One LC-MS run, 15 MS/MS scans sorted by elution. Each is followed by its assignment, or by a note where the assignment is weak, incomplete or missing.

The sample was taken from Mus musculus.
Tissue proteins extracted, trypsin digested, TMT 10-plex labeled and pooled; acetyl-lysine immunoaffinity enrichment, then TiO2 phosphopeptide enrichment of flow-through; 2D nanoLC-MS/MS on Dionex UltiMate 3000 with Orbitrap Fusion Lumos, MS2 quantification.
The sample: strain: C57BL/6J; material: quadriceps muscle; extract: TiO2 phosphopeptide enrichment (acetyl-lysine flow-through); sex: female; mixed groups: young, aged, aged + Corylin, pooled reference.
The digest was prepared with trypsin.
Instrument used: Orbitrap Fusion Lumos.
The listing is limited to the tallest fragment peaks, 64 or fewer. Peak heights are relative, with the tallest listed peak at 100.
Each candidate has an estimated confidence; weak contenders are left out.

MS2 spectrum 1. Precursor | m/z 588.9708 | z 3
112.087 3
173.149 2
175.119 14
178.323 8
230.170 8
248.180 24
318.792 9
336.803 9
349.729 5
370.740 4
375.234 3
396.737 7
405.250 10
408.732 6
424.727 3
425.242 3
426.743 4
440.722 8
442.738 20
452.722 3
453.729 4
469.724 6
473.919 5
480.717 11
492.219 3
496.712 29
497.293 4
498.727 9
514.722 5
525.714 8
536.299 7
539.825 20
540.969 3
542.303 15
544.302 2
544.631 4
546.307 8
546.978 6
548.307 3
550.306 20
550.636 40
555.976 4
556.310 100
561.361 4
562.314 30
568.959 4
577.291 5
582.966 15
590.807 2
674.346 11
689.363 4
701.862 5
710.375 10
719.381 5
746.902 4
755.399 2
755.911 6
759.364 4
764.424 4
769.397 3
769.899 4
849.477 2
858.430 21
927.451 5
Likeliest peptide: [+229.1629]-TRPRS[+79.9663]PSPVSSER - almost certain
Annotated peaks: 175.12 y1+; 577.29 y5+; 674.35 y6+; 858.43 y8+; 370.74 b4++; 927.45 y9-H3PO4+; 590.81 y11-H3PO4++; 405.25 b5-H3PO4++; 497.29 b7-H3PO4++; 746.90 b12-H3PO4++; 556.31 precursor-H3PO4+++; 582.97 precursor-H2O+++; 112.09 imm R-NH3; 230.17 intact tag

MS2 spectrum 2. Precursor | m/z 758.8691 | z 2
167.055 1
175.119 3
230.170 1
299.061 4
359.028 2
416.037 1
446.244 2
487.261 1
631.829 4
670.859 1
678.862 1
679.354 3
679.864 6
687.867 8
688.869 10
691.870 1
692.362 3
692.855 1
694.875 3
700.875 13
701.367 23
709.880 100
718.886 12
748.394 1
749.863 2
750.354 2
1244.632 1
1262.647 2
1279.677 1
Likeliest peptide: [+229.1629]-SES[+79.9663]RTSLGSQR - more likely than not
Annotated peaks: 175.12 y1+; 748.39 y7+; 446.24 b2+; 487.26 y9-H3PO4++; 1244.63 b10-H3PO4+; 709.88 precursor-H3PO4++; 749.86 precursor-H2O++; 750.35 precursor-NH3++; 230.17 intact tag

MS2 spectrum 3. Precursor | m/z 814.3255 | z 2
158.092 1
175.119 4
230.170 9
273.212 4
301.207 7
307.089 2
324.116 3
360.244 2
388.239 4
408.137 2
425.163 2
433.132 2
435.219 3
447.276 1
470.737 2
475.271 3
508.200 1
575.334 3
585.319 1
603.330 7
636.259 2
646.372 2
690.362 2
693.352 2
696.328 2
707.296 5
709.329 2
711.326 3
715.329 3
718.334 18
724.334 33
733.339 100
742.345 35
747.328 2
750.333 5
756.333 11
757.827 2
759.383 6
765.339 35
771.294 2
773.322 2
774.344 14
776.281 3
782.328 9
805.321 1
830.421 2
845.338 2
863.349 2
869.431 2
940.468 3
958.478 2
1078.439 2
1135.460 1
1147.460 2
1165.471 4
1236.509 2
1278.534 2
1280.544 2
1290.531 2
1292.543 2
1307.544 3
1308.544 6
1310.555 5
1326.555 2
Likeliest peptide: [+229.1629]-ASSQSS[+79.9663]AGAM[+15.9949]TC[+45.9877]R - highly likely
Annotated peaks: 175.12 y1+; 324.12 y2+; 425.16 y3+; 771.29 y7+; 301.21 b1+; 388.24 b2+; 475.27 b3+; 603.33 b4+; 690.36 b5+; 158.09 y1-NH3+; 307.09 y2-NH3+; 408.14 y3-NH3+; 508.20 y4-CH4SO+; 636.26 y6-CH4SO+; 707.30 y7-CH4SO+; 585.32 b4-H2O+; 759.38 b6-H3PO4+; 830.42 b7-H3PO4+; 958.48 b9-H3PO4+; 273.21 a1+; 360.24 a2+; 447.28 a3+; 575.33 a4+; 765.34 precursor-H3PO4++; 782.33 precursor-CH4SO++; 805.32 precursor-H2O++; 230.17 intact tag

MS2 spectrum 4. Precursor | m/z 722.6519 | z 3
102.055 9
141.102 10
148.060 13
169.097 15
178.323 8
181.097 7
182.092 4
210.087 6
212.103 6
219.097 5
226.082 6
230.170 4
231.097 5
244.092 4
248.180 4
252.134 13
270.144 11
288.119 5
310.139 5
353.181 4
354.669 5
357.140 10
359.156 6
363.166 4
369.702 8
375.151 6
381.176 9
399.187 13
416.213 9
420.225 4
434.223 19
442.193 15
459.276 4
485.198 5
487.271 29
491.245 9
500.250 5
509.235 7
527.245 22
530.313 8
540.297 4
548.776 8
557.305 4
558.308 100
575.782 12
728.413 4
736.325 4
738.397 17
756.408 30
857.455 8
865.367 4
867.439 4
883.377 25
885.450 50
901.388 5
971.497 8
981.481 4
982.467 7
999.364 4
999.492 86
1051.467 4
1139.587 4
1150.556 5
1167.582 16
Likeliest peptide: [+229.1629]-AGEAPTENPAPATEQSS[+79.9663]AE - about even; alternatively [+229.1629]-AGEAPTENPAPATEQS[+79.9663]SAE - less likely; alternatively [+229.1629]-AGEAPTENPAPAT[+79.9663]EQSSAE - less likely
Annotated peaks (best match): 148.06 y1+; 219.10 y2+; 999.36 y9+; 487.27 b3+; 558.31 b4+; 756.41 b6+; 885.45 b7+; 999.49 b8+; 1167.58 b10+; 288.12 y3-H3PO4+; 375.15 y4-H3PO4+; 901.39 y9-H3PO4+; 540.30 b4-H2O+; 738.40 b6-H2O+; 867.44 b7-H2O+; 981.48 b8-H2O+; 982.47 b8-NH3+; 1150.56 b10-NH3+; 459.28 a3+; 530.31 a4+; 728.41 a6+; 857.46 a7+; 971.50 a8+; 1139.59 a10+; 141.10 internal AP-CO; 169.10 internal AP; 212.10 internal NP; 226.08 internal EN-H2O; 231.10 internal TE; 244.09 internal EN; 252.13 internal APT-H2O; 270.14 internal APT; 359.16 internal TEQ; 399.19 internal EAPT; 442.19 internal PTEN; 527.25 internal PATEQ; 102.06 imm E; 230.17 intact tag

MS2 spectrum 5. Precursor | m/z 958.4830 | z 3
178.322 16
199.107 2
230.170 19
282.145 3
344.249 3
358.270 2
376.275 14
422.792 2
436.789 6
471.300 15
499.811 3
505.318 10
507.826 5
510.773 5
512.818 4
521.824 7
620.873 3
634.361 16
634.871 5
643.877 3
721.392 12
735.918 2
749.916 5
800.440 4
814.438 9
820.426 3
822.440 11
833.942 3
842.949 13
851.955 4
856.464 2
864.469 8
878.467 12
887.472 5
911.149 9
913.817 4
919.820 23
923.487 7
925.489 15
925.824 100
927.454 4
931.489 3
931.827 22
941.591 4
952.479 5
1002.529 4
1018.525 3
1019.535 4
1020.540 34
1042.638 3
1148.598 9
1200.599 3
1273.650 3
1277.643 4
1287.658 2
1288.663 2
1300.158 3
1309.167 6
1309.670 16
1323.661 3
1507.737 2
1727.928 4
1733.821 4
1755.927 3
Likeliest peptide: [+229.1629]-RK[+229.1629]ES[+79.9663]TPETEEGAPTTSEEK[+229.1629] - highly likely; alternatively [+229.1629]-RK[+229.1629]EST[+79.9663]PETEEGAPTTSEEK[+229.1629] - less likely
Annotated peaks (best match): 376.28 y1+; 505.32 y2+; 634.36 y3+; 721.39 y4+; 822.44 y5+; 923.49 y6+; 1020.54 y7+; 510.77 y7++; 1148.60 y9+; 1277.64 y10+; 1507.74 y12+; 1733.82 y14+; 436.79 b3++; 927.45 b12++; 1002.53 y7-H2O+; 941.59 b4-H3PO4+; 471.30 b4-H3PO4++; 1042.64 b5-H3PO4+; 521.82 b5-H3PO4++; 634.87 b7-H3PO4++; 749.92 b9-H3PO4++; 814.44 b10-H3PO4++; 842.95 b11-H3PO4++; 1755.93 b12-H3PO4+; 878.47 b12-H3PO4++; 1200.60 b18-H3PO4++; 925.82 precursor-H3PO4+++; 952.48 precursor-H2O+++; 199.11 internal TP; 230.17 intact tag

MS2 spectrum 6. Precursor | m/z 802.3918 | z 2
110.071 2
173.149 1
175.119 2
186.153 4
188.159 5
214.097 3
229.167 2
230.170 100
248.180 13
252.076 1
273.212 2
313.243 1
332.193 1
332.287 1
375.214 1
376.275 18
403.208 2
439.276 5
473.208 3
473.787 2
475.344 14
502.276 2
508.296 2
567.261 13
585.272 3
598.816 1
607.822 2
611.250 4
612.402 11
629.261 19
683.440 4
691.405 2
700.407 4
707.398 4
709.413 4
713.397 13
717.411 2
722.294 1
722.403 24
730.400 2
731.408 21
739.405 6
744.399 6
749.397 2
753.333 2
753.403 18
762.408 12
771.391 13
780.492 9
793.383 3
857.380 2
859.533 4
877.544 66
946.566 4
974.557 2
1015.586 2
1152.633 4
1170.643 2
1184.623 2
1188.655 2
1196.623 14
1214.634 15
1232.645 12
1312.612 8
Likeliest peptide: [+229.1629]-Y[+79.9663]SS[+79.9663]PPAHVK[+229.1629] - more likely than not; alternatively [+229.1629]-YS[+79.9663]S[+79.9663]PPAHVK[+229.1629] - less likely
Annotated peaks (best match): 376.28 y1+; 475.34 y2+; 612.40 y3+; 683.44 y4+; 780.49 y5+; 877.54 y6+; 439.28 y6++; 946.57 y7-H3PO4+; 473.79 y7-H3PO4++; 753.40 precursor-H3PO4++; 793.38 precursor-H2O++; 403.21 internal PPAH; 502.28 internal PPAHV; 110.07 imm H; 230.17 intact tag

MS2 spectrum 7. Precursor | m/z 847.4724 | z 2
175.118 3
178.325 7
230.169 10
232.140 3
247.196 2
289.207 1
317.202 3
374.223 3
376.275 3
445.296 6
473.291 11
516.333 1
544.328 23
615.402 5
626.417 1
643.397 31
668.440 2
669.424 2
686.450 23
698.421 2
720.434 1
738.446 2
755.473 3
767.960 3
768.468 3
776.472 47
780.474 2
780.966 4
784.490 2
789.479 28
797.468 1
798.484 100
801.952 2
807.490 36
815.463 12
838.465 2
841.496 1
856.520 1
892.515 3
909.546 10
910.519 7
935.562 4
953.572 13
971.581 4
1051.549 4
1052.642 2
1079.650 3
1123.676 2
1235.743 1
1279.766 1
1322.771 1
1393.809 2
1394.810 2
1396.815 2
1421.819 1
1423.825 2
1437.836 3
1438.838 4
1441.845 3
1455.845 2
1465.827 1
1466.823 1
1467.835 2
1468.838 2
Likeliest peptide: [+229.1629]-SGVAVPTS[+79.9663]PK[+229.1629]GR - almost certain
Annotated peaks: 175.12 y1+; 232.14 y2+; 686.45 y4+; 1051.55 y7+; 317.20 b1+; 374.22 b2+; 473.29 b3+; 544.33 b4+; 643.40 b5+; 841.50 b7+; 668.44 y4-H2O+; 669.42 y4-NH3+; 755.47 y5-H3PO4+; 856.52 y6-H3PO4+; 953.57 y7-H3PO4+; 1052.64 y8-H3PO4+; 1123.68 y9-H3PO4+; 1279.77 y11-H3PO4+; 910.52 b8-H3PO4+; 289.21 a1+; 445.30 a3+; 516.33 a4+; 615.40 a5+; 798.48 precursor-H3PO4++; 838.47 precursor-H2O++; 230.17 intact tag

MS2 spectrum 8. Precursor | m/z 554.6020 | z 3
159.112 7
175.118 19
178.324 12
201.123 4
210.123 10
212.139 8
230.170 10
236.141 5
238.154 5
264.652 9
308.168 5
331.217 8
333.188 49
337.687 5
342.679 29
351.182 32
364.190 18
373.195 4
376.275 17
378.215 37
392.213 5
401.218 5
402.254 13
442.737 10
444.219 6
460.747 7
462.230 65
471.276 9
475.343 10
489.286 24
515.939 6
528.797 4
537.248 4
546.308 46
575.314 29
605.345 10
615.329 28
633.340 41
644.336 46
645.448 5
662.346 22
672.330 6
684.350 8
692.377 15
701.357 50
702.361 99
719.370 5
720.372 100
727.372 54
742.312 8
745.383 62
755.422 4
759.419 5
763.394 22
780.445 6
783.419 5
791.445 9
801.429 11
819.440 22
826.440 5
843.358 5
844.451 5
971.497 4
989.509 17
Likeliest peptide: [+229.1629]-TASGSSVTS[+79.9663]LEGTR - highly likely; alternatively [+229.1629]-TASGSSVT[+79.9663]SLEGTR - less likely
Annotated peaks (best match): 175.12 y1+; 333.19 y3+; 462.23 y4+; 575.31 y5+; 742.31 y6+; 843.36 y7+; 331.22 b1+; 402.25 b2+; 489.29 b3+; 546.31 b4+; 633.34 b5+; 720.37 b6+; 819.44 b7+; 444.22 y4-H2O+; 644.34 y6-H3PO4+; 745.38 y7-H3PO4+; 373.20 y7-H3PO4++; 844.45 y8-H3PO4+; 471.28 b3-H2O+; 615.33 b5-H2O+; 702.36 b6-H2O+; 801.43 b7-H2O+; 989.51 b9-H3PO4+; 605.35 a5+; 692.38 a6+; 791.45 a7+; 201.12 internal VT; 230.17 intact tag

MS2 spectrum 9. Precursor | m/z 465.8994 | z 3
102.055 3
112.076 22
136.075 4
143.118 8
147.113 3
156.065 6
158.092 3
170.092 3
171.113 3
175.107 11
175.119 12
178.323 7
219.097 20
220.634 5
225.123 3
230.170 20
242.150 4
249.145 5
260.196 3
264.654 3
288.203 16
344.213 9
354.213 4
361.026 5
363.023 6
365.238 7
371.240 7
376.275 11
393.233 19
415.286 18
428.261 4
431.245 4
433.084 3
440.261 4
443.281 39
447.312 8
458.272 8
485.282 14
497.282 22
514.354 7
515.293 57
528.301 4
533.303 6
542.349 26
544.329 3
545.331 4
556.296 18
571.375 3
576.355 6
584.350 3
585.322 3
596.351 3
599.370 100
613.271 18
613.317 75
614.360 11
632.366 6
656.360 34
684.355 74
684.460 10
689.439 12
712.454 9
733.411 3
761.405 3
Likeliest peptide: [+229.1629]-YYGAVGST[+79.9663]LR - highly likely; alternatively [+229.1629]-YYGAVGS[+79.9663]TLR - less likely
Annotated peaks (best match): 175.12 y1+; 288.20 y2+; 613.27 y5+; 393.23 b1+; 556.30 b2+; 613.32 b3+; 684.36 b4+; 158.09 y1-NH3+; 371.24 y3-H3PO4+; 458.27 y4-H3PO4+; 515.29 y5-H3PO4+; 614.36 y6-H3PO4+; 365.24 a1+; 528.30 a2+; 585.32 a3+; 656.36 a4+; 136.08 imm Y; 230.17 intact tag

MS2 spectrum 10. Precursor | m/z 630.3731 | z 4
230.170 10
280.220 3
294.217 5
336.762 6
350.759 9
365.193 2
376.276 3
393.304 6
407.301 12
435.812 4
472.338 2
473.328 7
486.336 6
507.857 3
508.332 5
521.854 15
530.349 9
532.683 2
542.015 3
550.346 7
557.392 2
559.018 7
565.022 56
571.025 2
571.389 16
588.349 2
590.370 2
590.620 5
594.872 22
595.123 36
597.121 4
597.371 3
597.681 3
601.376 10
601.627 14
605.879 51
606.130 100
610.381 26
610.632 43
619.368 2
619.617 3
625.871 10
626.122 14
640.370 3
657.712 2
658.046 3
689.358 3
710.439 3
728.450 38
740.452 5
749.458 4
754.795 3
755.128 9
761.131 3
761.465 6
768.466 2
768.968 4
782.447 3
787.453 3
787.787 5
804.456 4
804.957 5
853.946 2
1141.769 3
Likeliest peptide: [+229.1629]-K[+229.1629]LIGTAVPQRTS[+79.9663]PTGPK[+229.1629] - highly likely; alternatively [+229.1629]-K[+229.1629]LIGTAVPQRT[+79.9663]SPTGPK[+229.1629] - less likely
Annotated peaks (best match): 376.28 y1+; 473.33 y2+; 530.35 y3+; 728.45 y5+; 689.36 y10++; 294.22 b1++; 350.76 b2++; 407.30 b3++; 435.81 b4++; 486.34 b5++; 521.85 b6++; 1141.77 b7+; 571.39 b7++; 508.33 b10+++; 542.02 b11+++; 597.68 b12+++; 710.44 y5-H2O+; 640.37 y10-H3PO4++; 804.46 y14-H3PO4++; 605.88 precursor-H3PO4++++; 625.87 precursor-H2O++++; 626.12 precursor-NH3++++; 230.17 intact tag; 606.13 precursor-H3PO4++++ 13C; 804.96 y14-H3PO4++ 13C

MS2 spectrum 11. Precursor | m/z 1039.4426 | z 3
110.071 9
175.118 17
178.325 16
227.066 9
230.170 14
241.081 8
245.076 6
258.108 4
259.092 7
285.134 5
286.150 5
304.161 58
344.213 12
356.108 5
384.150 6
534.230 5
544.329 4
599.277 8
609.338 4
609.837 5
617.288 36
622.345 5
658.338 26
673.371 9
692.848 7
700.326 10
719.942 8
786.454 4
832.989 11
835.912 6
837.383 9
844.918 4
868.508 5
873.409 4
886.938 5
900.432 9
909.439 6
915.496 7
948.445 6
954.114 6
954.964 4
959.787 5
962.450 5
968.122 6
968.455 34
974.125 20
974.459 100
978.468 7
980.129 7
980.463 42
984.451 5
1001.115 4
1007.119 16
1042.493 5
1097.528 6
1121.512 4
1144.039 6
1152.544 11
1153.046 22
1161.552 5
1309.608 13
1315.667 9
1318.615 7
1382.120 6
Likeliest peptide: [+229.1629]-NLSELEREDS[+79.9663]TANEHFHT[+79.9663]PTDER - highly likely
Annotated peaks: 175.12 y1+; 304.16 y2+; 617.29 y5+; 344.21 b1+; 544.33 b3+; 673.37 b4+; 786.45 b5+; 915.50 b6+; 1315.67 b9+; 658.34 b9++; 286.15 y2-H2O+; 599.28 y5-H2O+; 700.33 y6-H3PO4+; 837.38 y7-H3PO4+; 984.45 y8-H3PO4+; 1121.51 y9-H3PO4+; 692.85 b10-H3PO4++; 835.91 b13-H3PO4++; 900.43 b14-H3PO4++; 1042.49 b16-H3PO4++; 110.07 imm H; 230.17 intact tag

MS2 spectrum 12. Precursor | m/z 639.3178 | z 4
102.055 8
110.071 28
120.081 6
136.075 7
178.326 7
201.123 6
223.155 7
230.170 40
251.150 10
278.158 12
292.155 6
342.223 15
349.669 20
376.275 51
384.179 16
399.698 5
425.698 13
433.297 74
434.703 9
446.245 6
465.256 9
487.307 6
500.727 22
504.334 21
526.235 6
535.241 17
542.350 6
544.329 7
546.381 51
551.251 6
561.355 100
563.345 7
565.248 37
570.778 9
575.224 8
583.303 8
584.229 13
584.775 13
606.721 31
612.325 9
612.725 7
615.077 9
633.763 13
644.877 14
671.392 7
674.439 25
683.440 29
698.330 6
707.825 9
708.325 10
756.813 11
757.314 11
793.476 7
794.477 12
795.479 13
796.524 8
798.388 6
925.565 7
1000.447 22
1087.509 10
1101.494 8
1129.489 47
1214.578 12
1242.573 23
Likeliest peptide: [+229.1629]-ESHDS[+79.9663]TSNVYTVELHIGK[+229.1629] - highly likely
Annotated peaks: 376.28 y1+; 433.30 y2+; 546.38 y3+; 683.44 y4+; 342.22 y4++; 796.52 y5+; 925.57 y6+; 563.35 y8++; 644.88 y9++; 446.25 b2+; 583.30 b3+; 292.16 b3++; 698.33 b4+; 349.67 b4++; 584.23 b8++; 633.76 b9++; 384.18 b5-H3PO4++; 434.70 b6-H3PO4++; 535.24 b8-H3PO4++; 575.22 b8-H2O++; 584.78 b9-H3PO4++; 756.81 b11-H2O++; 201.12 internal TV; 223.16 internal LH-CO; 251.15 internal LH; 102.06 imm E; 110.07 imm H; 136.08 imm Y; 230.17 intact tag; 757.31 b11-H2O++ 13C

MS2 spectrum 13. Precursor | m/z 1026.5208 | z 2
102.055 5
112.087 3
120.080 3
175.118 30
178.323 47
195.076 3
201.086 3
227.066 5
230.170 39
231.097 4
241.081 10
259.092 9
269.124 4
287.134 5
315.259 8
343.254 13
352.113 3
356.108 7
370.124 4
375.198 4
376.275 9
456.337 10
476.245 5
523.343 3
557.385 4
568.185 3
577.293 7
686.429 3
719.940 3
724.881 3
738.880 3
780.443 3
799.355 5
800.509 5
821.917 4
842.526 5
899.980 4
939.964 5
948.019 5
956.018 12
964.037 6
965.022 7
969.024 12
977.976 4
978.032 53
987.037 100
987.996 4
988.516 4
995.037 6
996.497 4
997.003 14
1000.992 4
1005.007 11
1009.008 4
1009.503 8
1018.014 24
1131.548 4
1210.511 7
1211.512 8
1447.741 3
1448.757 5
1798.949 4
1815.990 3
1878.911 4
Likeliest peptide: [+229.1629]-ILTERGYS[+79.9663]FVTTAER - about even; alternatively [+229.1629]-ILTERGY[+79.9663]SFVTTAER - about even
Annotated peaks (best match): 175.12 y1+; 375.20 y3+; 476.25 y4+; 577.29 y5+; 1210.51 y10+; 343.25 b1+; 456.34 b2+; 557.39 b3+; 686.43 b4+; 842.53 b5+; 287.13 y2-NH3+; 315.26 a1+; 1018.01 precursor-NH3++; 102.06 imm E; 112.09 imm R-NH3; 120.08 imm F; 230.17 intact tag; 1211.51 y10+ 13C

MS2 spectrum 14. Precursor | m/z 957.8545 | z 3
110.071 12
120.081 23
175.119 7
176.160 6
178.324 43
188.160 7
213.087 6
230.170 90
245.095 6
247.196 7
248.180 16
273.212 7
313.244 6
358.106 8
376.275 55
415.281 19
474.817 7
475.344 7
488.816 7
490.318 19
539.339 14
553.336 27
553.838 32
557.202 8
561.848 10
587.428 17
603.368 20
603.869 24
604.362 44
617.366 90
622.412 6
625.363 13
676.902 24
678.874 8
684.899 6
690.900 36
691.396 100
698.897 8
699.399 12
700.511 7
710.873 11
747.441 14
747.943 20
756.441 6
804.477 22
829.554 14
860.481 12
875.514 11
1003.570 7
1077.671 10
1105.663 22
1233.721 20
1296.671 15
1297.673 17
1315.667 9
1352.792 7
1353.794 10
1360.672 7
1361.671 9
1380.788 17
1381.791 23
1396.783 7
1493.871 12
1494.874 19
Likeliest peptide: [+229.1629]-K[+229.1629]IEFEQFLPMM[+15.9949]QAISNNK[+229.1629] - about even; alternatively [+229.1629]-K[+229.1629]IEFEQFLPM[+15.9949]MQAISNNK[+229.1629] - less likely
Annotated peaks (best match): 376.28 y1+; 490.32 y2+; 604.36 y3+; 691.40 y4+; 804.48 y5+; 875.51 y6+; 1003.57 y7+; 587.43 b1+; 700.51 b2+; 829.55 b3+; 415.28 b3++; 488.82 b4++; 1105.66 b5+; 553.34 b5++; 1233.72 b6+; 617.37 b6++; 1380.79 b7+; 690.90 b7++; 1493.87 b8+; 747.44 b8++; 1361.67 y10-NH3+; 1077.67 a5+; 1352.79 a7+; 120.08 imm F; 230.17 intact tag; 553.84 b5++ 13C; 747.94 b8++ 13C; 1353.79 a7+ 13C; 1381.79 b7+ 13C; 1494.87 b8+ 13C

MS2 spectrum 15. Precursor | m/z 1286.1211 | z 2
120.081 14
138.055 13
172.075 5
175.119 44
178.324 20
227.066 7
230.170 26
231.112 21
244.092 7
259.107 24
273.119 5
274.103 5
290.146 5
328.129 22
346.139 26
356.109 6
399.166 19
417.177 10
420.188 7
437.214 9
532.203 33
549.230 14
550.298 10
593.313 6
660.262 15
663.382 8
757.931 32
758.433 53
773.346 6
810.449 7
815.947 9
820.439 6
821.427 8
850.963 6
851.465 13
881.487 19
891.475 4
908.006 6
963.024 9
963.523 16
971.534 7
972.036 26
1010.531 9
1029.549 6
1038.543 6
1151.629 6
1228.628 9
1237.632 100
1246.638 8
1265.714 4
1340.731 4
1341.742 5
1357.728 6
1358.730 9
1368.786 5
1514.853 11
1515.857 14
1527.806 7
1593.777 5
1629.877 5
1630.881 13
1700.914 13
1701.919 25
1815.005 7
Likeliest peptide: [+42.0106]-SFS[+79.9663]ADQIADFK[+229.1629]EAFLLFDR - more likely than not; alternatively [+42.0106]-S[+79.9663]FSADQIADFK[+229.1629]EAFLLFDR - less likely
Annotated peaks (best match): 175.12 y1+; 290.15 y2+; 437.21 y3+; 550.30 y4+; 663.38 y5+; 810.45 y6+; 881.49 y7+; 1010.53 y8+; 1514.85 y10+; 757.93 y10++; 1629.88 y11+; 1700.91 y12+; 850.96 y12++; 971.53 y14++; 273.12 y2-NH3+; 420.19 y3-NH3+; 963.02 y14-NH3++; 259.11 b2-H2O+; 346.14 b3-H3PO4+; 417.18 b4-H3PO4+; 532.20 b5-H3PO4+; 660.26 b6-H3PO4+; 773.35 b7-H3PO4+; 120.08 imm F; 230.17 intact tag; 758.43 y10++ 13C; 963.52 y14-NH3++ 13C; 1515.86 y10+ 13C; 1701.92 y12+ 13C